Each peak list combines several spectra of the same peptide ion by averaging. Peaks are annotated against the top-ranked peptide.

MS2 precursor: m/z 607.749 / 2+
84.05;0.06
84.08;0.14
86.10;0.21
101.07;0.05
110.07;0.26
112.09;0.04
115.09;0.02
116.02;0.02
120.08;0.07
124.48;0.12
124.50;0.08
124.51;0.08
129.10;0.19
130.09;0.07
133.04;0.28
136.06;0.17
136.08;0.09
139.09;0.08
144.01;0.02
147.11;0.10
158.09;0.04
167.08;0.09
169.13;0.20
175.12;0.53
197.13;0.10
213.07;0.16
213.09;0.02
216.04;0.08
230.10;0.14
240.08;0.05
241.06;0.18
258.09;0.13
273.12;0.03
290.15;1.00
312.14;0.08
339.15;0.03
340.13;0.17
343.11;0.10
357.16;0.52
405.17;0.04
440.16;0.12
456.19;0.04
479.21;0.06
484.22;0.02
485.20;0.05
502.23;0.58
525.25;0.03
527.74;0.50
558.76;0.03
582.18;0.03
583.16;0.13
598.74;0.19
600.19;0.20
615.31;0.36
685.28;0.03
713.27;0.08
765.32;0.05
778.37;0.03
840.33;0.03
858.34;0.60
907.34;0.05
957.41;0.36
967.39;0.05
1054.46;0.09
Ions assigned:
86.10  immonium L/I
112.09  immonium R-NH3
133.04  a1
136.08  immonium Y
158.09  y1-NH3
169.13  int PV-CO
175.12  y1
197.13  int PV
213.09  int PD
216.04  immonium Y(ph)
230.10  a2
240.08  b2-H2O
258.09  b2
273.12  y2-NH3
290.15  y2
339.15  b3-H2O
343.11  int VY(+79.97)
357.16  b3
405.17  y3
440.16  int PVY(+79.97)
456.19  int VY(+79.97)L
479.21  y7++
484.22  y4-H2O
485.20  y4-NH3
502.23  y4
527.74  y8++
558.76  precursor-H3PO4++
582.18  b4-H2O
598.74  precursor-H2O++
600.19  b4
615.31  y5
685.28  a5
713.27  b5
765.32  int PVY(+79.97)LPD
840.33  y6-H2O
858.34  y6
907.34  b7-H2O
957.41  y7
1054.46  y8
Ranking:
* C(+57.02)PVY(+79.97)LPDDR | secure
Modifications: carbamidomethylation on C1 and phosphorylation on Y4
Calculated mass: 1213.4839 Da
Intensity explained: 74%
Bond coverage: 8 of 8
Protein: Protein TraP (traP, P41068)
Protein positions: 176-184
Taxon: Escherichia coli
Residues the ladder does not order: none

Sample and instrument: The sample derives from Escherichia coli. The fragmentation method was HCD.